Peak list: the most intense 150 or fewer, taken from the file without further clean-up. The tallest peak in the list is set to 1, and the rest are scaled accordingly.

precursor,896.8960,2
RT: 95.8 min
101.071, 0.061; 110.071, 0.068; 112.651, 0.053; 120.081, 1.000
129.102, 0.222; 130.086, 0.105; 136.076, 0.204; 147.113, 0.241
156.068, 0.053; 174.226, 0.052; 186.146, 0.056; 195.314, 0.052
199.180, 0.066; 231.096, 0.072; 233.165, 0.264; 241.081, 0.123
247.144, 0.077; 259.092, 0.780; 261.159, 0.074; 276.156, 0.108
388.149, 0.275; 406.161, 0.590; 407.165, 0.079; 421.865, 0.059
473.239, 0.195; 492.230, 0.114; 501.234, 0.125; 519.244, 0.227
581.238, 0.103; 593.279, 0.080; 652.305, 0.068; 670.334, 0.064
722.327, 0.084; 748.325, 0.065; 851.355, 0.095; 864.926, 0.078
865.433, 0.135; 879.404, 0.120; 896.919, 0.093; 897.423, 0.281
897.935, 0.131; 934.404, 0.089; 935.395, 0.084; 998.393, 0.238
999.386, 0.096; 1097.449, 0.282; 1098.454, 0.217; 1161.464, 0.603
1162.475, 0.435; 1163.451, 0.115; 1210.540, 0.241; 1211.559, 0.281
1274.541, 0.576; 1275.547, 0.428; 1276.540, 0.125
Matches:
- EEFILYM(ox)EETSEEK, probability 0.99
Mods: oxidation on M7; Molecular formula: C78H117N15O31S; Cleavages seen: 11 of 13; Organism: Homo sapiens; Neutral mass: 1791.777 Da
Marked peaks: imm(F) 120.081, y1-H2O 129.102, y1-NH3 130.086, imm(Y) 136.076, y1 147.113, a2 231.096, int(FI-CO) 233.165, b2-H2O 241.081, b2 259.092, int(FI) 261.159, y2 276.156, b3-H2O 388.149, b3 406.161, b3 13C 407.165, y4 492.230, b4-H2O 501.234, b4 519.244, y9^2 581.238, y5 593.279, y6 722.327, y7 851.355, y8-CH4SO 934.404, y8 998.393, y9 1161.464, y9 13C 1162.475, y10-CH4SO 1210.540, y10 1274.541, y10 13C 1275.547, y10 13C2 1276.540

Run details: The origin of the sample is Homo sapiens. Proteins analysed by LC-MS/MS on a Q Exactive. Sample details: method: Q Exactive, LC-MS/MS. Proteolytic enzyme: trypsin. Fragmentation was done with HCD.